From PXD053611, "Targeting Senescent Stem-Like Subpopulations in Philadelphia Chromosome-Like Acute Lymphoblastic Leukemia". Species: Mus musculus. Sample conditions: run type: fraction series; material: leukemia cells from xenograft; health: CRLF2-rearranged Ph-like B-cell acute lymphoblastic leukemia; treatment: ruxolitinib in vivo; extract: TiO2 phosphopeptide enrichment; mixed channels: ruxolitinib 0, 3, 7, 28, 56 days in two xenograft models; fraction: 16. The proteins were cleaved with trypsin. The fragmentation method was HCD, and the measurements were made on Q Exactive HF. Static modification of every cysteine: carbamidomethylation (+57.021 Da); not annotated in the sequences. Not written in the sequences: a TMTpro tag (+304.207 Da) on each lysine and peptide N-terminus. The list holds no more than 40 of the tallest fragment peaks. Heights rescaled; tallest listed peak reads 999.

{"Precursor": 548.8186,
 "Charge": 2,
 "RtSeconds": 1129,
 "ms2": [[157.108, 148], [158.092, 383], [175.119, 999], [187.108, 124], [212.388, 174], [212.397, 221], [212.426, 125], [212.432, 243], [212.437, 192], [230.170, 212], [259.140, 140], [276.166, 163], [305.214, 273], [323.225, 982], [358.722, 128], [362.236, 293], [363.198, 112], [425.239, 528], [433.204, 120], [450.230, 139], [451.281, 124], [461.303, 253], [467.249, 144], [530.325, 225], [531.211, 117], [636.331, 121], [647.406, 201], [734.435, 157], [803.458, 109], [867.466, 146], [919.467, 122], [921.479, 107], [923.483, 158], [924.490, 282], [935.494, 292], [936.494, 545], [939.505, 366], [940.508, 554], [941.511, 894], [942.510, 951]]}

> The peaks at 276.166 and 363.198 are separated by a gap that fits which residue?
Gap 87.032: serine (S), residue mass 87.032.

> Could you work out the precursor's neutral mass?
Multiplying (m/z − 1.00728) by 2 gives a neutral mass of 1095.623 Da.

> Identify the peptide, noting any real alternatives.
{"GVSVSSTR": "high, 99%"}

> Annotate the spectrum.
157.108: y1-H2O, 158.092: y1-NH3, 175.119: y1, 259.140: y2-NH3, 276.166: y2, 305.214: intact tag, 362.236: b1, 363.198: y3, 433.204: y4-NH3, 450.230: y4, 461.303: b2, 530.325: b3-H2O, 636.331: y6, 647.406: b4, 734.435: b5, 803.458: b6-H2O

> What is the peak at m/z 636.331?
Ion: y6. m/z: 636.331. Corresponds to the last 6 residues (SVSSTR), charge 1+.

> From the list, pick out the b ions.
b1, b2, b4 and b5.

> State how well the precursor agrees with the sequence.
From the calculated m/z, 548.8177, an error of +1.6 ppm follows.